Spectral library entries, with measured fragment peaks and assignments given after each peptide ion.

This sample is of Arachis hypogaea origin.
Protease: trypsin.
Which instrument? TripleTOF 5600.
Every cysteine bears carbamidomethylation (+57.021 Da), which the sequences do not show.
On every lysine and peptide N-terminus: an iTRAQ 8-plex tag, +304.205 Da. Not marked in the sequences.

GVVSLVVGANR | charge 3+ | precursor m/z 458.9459
110.067/0.053;
132.074/0.053;
136.075/0.281;
138.035/0.075;
141.093/0.056;
143.099/0.082;
145.100/0.067;
147.108/0.074;
158.090/0.145 y1-NH3;
159.089/0.138;
171.150/0.060;
173.128/0.103 internal-SL-CO;
175.118/0.337 y1;
188.152/0.060;
201.124/0.104 internal-SL;
201.180/0.178;
203.187/0.080;
219.194/0.104;
221.194/0.079;
243.110/0.096 internal-GAN;
255.110/0.121;
272.135/0.163 y2-NH3;
304.227/0.056;
305.198/0.055;
305.206/0.079;
305.221/0.065;
315.197/0.081;
344.172/0.069;
360.196/0.081 y3;
361.192/0.060;
361.227/0.071;
362.232/1.000 b1;
363.242/0.071;
382.186/0.067;
383.171/0.064;
400.192/0.057 y4-NH3;
400.211/0.053;
417.207/0.155;
417.221/0.525 y4;
420.247/0.060;
424.283/0.062;
433.296/0.417;
433.314/0.167 a2;
451.310/0.081;
452.272/0.078;
452.290/0.122;
461.301/0.912 b2;
462.313/0.071;
516.290/0.806 y5;
547.263/0.106;
560.360/0.469 b3;
615.329/0.125;
615.362/0.302 y6;
629.356/0.080;
629.385/0.670 b4-H2O;
647.381/0.168;
647.411/0.294 b4;
662.307/0.061;
732.481/0.061;
742.471/0.124 b5-H2O;
760.487/0.127 b5;
760.510/0.057;
815.476/0.103 y8;
859.540/0.065 b6
Conf.: 0.99

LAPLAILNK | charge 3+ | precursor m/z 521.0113
141.091/0.066;
143.099/0.105;
143.109/0.058;
145.099/0.108;
145.111/0.079;
147.107/0.106;
153.105/0.051;
157.132/0.051;
159.094/0.045;
161.108/0.039;
175.116/0.035;
183.147/0.037;
185.123/0.037;
201.182/0.375;
203.180/0.094;
205.188/0.036;
211.140/0.047;
211.151/0.039;
219.192/0.226;
221.193/0.050;
282.184/0.079;
304.220/0.053;
305.200/0.067;
305.209/0.130 intact tag;
328.138/0.026;
330.145/0.081;
390.295/0.071 a1;
390.311/0.060;
417.309/0.045;
418.293/0.708 b1;
451.315/0.292 y1;
452.301/0.036;
461.299/0.042;
461.334/0.068 a2;
488.341/0.037;
489.330/1.000 b2;
490.320/0.098;
490.350/0.071;
501.330/0.029;
548.334/0.084 y2-NH3;
565.332/0.056;
565.356/0.310 y2;
565.383/0.032;
576.325/0.029;
586.377/0.122;
586.390/0.066 b3;
671.463/0.107;
671.493/0.060;
678.431/0.097;
678.455/0.171 y3;
699.436/0.075;
699.470/0.262 b4;
699.487/0.125;
742.502/0.083;
770.461/0.050;
770.502/0.377;
770.505/0.036 b5;
770.534/0.137;
771.509/0.076;
862.580/0.029 y5;
883.567/0.068;
883.597/0.118 b6;
883.633/0.050;
975.617/0.029
Conf.: 0.99